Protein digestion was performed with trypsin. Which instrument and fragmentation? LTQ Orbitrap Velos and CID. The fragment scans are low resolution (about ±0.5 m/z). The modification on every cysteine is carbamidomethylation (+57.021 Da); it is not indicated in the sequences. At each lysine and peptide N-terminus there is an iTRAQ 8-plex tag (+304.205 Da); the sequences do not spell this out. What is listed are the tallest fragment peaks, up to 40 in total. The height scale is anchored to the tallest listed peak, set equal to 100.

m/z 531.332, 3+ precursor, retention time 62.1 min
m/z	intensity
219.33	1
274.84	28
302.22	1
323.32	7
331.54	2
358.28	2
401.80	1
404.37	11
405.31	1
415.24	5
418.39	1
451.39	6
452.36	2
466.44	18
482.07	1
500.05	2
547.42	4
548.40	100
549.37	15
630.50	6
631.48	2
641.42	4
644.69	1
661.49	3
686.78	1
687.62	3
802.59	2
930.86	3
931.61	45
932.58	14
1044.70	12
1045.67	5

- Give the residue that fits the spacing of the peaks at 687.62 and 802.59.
  Gap: 114.97 | Match: aspartate (D) | Residue mass: 115.03

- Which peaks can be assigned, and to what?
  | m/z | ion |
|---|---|
| 451.39 | y1 |
| 548.40 | y2 |
| 274.84 | y2^2 |
| 661.49 | y3 |
| 404.37 | b1 |
| 630.50 | b3 |
| 687.62 | b4 |
| 802.59 | b5 |
| 931.61 | b6 |
| 466.44 | b6^2 |
| 1044.70 | b7 |
| 405.31 | b1 isotope |
| 452.36 | y1 isotope |
| 549.37 | y2 isotope |
| 631.48 | b3 isotope |
| 932.58 | b6 isotope |
| 1045.67 | b7 isotope |

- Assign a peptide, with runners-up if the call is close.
  VILGDELPK (confidence 99%)

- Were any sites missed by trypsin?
  None were missed.

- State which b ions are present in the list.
  b1, b3, b4, b5, b6 and b7.